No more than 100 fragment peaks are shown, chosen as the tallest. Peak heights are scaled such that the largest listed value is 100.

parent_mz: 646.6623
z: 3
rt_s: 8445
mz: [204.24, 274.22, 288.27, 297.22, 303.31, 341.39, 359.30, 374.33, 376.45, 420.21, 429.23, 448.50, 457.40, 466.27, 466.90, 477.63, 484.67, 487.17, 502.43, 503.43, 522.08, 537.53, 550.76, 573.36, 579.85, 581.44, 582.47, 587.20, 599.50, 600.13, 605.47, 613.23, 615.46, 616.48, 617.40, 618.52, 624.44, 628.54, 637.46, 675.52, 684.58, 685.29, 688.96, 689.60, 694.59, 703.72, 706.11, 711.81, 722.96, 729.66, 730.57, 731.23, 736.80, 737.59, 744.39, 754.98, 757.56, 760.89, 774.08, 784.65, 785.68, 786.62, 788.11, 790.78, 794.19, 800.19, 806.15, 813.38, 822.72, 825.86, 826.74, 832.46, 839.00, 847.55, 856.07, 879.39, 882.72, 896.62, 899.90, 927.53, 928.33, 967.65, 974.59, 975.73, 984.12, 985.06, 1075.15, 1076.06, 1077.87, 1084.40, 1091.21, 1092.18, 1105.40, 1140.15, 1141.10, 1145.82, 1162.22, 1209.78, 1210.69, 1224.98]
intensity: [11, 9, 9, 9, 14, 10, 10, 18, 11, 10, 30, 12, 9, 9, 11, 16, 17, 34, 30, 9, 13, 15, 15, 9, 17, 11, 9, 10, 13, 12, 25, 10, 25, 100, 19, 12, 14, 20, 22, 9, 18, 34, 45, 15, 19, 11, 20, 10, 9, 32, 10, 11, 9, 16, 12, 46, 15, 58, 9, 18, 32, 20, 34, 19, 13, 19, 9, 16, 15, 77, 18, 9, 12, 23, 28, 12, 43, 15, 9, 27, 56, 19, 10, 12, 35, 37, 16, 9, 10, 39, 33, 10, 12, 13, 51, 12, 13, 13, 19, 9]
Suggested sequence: (cam)-AVNLYDYANQLEQALR
How sure: moderate, 70%
Also possible: none in contention
Peak annotations:
* 288.27 = y2
* 359.30 = y3
* 484.67 = b8++
* 522.08 = y9++
* 605.47 = b10++
* 616.48 = y5
* 617.40 = y5 M+1
* 729.66 = y6
* 730.57 = y6 M+1
* 825.86 = b14++
* 856.07 = y14++
* 882.72 = b15++
* 896.62 = b7
* 967.65 = b8
* 1209.78 = b10

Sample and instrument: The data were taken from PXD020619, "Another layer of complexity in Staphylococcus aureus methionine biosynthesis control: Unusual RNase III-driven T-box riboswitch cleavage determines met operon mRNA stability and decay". Species: Staphylococcus aureus subsp. aureus str. Newman. Conditions of this sample: strain: Newman; material: cells; medium: chemically defined medium without methionine; treatment: methionine addition after methionine deprivation; dose: 10 mM methionine; time: 60 min after methionine addition; method: Orbitrap Elite, label-free. Digestion protease: trypsin. Note that fragmentation was by CID. Low-resolution MS/MS; allow 0.5 m/z on fragment masses.